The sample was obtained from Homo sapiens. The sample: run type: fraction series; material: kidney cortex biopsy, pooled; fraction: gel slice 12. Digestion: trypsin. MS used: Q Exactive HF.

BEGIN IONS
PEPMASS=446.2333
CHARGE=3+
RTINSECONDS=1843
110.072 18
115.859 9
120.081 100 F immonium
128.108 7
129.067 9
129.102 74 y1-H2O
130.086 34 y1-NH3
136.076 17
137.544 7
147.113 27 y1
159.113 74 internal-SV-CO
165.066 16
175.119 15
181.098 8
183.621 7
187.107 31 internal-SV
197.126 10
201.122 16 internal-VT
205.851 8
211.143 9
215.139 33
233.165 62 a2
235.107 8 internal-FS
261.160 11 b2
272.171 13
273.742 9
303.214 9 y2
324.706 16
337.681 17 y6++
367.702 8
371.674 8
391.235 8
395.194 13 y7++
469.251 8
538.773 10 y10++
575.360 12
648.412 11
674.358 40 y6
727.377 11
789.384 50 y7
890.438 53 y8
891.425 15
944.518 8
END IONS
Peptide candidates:
1. IFSVTN(deam)GGQERK | 99%
Elemental formula: C57H93N17O20; Mass error: -0.2 ppm; Share of listed intensity explained: 68%; Backbone bonds with an ion: 6 of 11; From protein: Amine oxidase [flavin-containing] A (MAOA, P21397); Position in protein: 207-218; Taxon: Homo sapiens